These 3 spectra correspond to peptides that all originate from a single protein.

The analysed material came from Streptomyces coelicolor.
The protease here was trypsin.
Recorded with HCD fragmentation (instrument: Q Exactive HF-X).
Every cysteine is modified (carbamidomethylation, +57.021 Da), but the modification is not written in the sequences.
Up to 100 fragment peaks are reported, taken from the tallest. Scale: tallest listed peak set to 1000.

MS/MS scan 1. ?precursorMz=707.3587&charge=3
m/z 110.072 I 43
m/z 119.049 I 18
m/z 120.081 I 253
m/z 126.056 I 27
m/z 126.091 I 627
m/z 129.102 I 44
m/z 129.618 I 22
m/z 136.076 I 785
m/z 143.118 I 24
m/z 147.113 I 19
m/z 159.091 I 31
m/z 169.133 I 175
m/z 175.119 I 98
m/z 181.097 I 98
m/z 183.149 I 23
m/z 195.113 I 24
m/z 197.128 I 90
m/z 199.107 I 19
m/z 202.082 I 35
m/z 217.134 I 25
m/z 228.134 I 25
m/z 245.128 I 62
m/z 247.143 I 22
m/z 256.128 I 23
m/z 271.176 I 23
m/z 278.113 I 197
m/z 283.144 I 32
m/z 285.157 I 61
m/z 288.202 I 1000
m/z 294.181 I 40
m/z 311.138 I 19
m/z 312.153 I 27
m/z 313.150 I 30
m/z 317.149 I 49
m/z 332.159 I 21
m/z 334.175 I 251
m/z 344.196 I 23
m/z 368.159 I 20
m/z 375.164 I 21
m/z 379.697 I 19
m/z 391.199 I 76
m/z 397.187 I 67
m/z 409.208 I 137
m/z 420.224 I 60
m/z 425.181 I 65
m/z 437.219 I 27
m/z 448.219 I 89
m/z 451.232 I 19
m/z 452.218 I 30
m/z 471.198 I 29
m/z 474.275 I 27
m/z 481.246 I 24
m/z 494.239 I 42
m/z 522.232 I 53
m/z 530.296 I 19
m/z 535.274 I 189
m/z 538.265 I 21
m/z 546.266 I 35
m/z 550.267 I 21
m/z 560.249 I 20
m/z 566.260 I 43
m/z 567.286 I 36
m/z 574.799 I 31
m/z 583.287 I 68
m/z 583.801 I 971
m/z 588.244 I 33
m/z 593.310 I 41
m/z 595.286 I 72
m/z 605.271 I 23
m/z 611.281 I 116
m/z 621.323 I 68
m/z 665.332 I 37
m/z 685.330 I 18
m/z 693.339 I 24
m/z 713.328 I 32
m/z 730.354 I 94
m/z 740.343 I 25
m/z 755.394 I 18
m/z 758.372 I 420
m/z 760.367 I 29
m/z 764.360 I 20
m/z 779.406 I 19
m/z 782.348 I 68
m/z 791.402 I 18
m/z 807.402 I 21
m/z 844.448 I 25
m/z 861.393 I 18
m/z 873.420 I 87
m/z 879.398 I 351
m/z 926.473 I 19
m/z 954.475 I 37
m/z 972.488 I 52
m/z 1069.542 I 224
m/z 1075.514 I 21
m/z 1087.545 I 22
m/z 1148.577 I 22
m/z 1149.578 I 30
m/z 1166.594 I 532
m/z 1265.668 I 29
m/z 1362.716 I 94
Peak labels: 175.119 [y1], 288.202 [y2], 379.697 [y6++], 873.420 [y7], 437.219 [y7++], 972.488 [y8], 1069.542 [y9], 535.274 [y9++], 1166.594 [y10], 583.801 [y10++], 1265.668 [y11], 1362.716 [y12], 755.394 [y13++], 334.175 [b2], 391.199 [b3], 448.219 [b4], 611.281 [b5], 954.475 [b8], 1148.577 [b10], 271.176 [y2-NH3], 1149.578 [y10-NH3], 317.149 [b2-NH3], 740.343 [b6-H2O], 420.224 [a4], 583.287 [a5], 926.473 [a8], 169.133 [internal PV-CO], 195.113 [internal PP], 197.128 [internal PV], 217.134 [internal FP-CO], 228.134 [internal K[+42.0106]G], 245.128 [internal FP], 278.113 [internal GGY], 283.144 [internal YF-CO], 285.157 [internal K[+42.0106]GG], 294.181 [internal PVP], 311.138 [internal YF], 312.153 [internal PVD], 344.196 [internal FPV], 368.159 [internal GYF], 409.208 [internal PPVD], 425.181 [internal GGYF], 471.198 [internal DHFA], 546.266 [internal PPVDH], 693.339 [internal PPVDHF], 110.072 [H immonium], 120.081 [F immonium], 126.091 [K(ac)-NH3 immonium], 136.076 [Y immonium], 143.118 [K(ac) immonium]
Top candidate: YK[+42.0106]GGYFPVPPVDHFADLR
Certainty: firm
Competing matches: none close

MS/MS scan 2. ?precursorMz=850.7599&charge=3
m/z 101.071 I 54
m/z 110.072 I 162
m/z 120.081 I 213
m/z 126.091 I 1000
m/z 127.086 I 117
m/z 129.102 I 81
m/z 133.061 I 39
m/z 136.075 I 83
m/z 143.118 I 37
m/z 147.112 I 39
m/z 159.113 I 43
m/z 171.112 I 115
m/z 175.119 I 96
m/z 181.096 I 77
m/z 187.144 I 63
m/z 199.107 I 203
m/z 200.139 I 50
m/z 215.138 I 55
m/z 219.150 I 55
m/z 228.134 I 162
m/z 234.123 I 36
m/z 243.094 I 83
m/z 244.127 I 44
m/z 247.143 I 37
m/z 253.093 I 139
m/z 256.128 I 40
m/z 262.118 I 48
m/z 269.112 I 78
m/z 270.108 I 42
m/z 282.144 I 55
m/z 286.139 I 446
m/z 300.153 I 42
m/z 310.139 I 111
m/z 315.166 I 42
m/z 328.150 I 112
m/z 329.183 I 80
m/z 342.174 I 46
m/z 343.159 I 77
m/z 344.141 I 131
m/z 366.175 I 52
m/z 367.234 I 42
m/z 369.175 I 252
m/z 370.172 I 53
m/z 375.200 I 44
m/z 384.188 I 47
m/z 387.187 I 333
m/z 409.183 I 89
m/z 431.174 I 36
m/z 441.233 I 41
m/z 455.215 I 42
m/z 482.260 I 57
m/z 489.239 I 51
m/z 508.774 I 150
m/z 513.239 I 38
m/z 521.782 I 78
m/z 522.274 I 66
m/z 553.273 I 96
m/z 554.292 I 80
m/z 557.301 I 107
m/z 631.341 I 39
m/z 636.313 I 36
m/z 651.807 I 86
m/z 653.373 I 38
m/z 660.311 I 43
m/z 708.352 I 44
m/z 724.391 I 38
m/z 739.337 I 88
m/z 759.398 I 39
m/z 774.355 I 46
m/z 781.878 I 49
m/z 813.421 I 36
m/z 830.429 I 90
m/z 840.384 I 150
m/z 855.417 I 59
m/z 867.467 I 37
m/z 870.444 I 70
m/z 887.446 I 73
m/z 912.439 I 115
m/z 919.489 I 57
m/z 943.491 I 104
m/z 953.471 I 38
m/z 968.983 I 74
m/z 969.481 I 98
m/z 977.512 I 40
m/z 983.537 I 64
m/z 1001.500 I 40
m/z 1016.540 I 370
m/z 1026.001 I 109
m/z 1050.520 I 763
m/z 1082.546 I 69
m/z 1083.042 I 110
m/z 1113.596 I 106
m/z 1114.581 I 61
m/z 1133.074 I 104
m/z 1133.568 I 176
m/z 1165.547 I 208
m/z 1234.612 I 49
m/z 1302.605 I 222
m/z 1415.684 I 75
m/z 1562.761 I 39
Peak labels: 175.119 [y1], 553.273 [y4], 739.337 [y6], 370.172 [y6++], 840.384 [y7], 953.471 [y8], 1050.520 [y9], 1165.547 [y10], 1302.605 [y11], 651.807 [y11++], 1415.684 [y12], 708.352 [y12++], 1562.761 [y13], 781.878 [y13++], 855.417 [y14++], 912.439 [y15++], 968.983 [y16++], 1026.001 [y17++], 1082.546 [y18++], 1133.074 [y19++], 286.139 [b2], 387.187 [b3], 269.112 [b2-NH3], 369.175 [b3-H2O], 482.260 [b4-H2O], 187.144 [internal TL-CO], 200.139 [internal LN-CO], 215.138 [internal TL], 228.134 [internal LN], 234.123 [internal NF-CO], 253.093 [internal HD], 262.118 [internal NF], 329.183 [internal TLN], 342.174 [internal NIN], 366.175 [internal IHD], 375.200 [internal INF], 522.274 [internal INFF], 101.071 [Q immonium], 110.072 [H immonium], 120.081 [F immonium], 126.091 [K(ac)-NH3 immonium], 136.075 [Y immonium], 143.118 [K(ac) immonium], 969.481 [y16++ isotope], 1083.042 [y18++ isotope], 1133.568 [y19++ isotope]
Top candidate: DK[+42.0106]TLNINFFIHDPITGEQYSR
Certainty: firm
Competing matches: none close

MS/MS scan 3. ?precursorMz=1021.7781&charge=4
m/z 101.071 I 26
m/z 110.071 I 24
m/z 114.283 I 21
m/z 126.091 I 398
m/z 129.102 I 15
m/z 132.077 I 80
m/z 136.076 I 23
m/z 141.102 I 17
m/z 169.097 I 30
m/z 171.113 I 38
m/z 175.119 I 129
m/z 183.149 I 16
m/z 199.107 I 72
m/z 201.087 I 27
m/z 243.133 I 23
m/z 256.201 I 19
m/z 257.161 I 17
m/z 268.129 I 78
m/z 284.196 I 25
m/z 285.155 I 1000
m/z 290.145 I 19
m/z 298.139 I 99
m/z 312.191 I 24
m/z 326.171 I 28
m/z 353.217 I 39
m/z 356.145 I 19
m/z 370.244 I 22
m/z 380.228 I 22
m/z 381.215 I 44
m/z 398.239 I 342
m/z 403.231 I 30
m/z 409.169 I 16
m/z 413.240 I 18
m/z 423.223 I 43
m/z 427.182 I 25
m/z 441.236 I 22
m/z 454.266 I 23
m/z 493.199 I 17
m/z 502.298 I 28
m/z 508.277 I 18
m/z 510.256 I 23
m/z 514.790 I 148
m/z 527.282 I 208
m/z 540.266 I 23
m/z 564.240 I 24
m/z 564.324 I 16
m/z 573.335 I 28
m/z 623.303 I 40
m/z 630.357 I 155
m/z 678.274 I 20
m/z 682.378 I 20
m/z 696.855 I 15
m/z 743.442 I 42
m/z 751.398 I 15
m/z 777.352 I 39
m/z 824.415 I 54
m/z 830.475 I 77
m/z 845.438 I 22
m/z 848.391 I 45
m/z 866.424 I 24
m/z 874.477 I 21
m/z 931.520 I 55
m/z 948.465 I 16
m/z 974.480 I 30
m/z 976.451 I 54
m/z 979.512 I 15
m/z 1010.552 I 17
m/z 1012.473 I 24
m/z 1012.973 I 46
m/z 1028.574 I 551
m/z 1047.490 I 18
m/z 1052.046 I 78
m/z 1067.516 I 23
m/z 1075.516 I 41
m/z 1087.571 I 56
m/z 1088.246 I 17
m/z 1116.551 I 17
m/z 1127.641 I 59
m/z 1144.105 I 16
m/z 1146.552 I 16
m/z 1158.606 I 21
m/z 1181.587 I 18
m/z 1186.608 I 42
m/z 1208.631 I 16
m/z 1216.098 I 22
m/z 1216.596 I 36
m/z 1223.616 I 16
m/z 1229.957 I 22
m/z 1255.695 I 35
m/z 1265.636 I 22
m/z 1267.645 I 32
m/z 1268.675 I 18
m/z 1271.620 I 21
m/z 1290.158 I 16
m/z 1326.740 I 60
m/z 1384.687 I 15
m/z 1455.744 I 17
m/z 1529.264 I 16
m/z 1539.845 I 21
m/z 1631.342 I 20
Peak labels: 175.119 [y1], 290.145 [y2], 403.231 [y3], 502.298 [y4], 573.335 [y5], 630.357 [y6], 743.442 [y7], 830.475 [y8], 931.520 [y9], 1028.574 [y10], 514.790 [y10++], 1127.641 [y11], 564.324 [y11++], 1255.695 [y12], 1326.740 [y13], 1539.845 [y15], 874.477 [y17++], 1052.046 [y20++], 1087.571 [y21++], 1144.105 [y22++], 1208.631 [y23++], 1290.158 [y24++], 1186.608 [y33+++], 285.155 [b2], 398.239 [b3], 527.282 [b4], 824.415 [b7], 696.855 [b12++], 268.129 [b2-NH3], 380.228 [b3-H2O], 381.215 [b3-NH3], 510.256 [b4-NH3], 257.161 [a2], 370.244 [a3], 141.102 [internal PA-CO], 169.097 [internal PA], 171.113 [internal VA], 199.107 [internal PT], 201.087 [internal AE], 243.133 [internal IE], 256.201 [internal K[+42.0106]I-CO], 284.196 [internal K[+42.0106]I], 298.139 [internal EPA], 326.171 [internal PID], 356.145 [internal PEE], 413.240 [internal K[+42.0106]IE], 427.182 [internal EPAE], 454.266 [internal PIDK], 508.277 [internal PAEPI], 564.240 [internal PEEHA], 623.303 [internal PAEPID], 682.378 [internal PIDKDL], 101.071 [Q immonium], 110.071 [H immonium], 126.091 [K(ac)-NH3 immonium], 136.076 [Y immonium]
Top candidate: NK[+42.0106]IEPAEPIDKDLYELAPEEHANVAQVPTSLGAVLDR
Certainty: firm
Competing matches: none close

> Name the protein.
Glutamine synthetase (glnA, P15106).

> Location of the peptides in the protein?
DKTLNINFFIHDPITGEQYSR (82-102), YKGGYFPVPPVDHFADLR (173-190), NKIEPAEPIDKDLYELAPEEHANVAQVPTSLGAVLDR (384-420).

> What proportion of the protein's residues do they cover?
Covered residues: 76/469 (16%).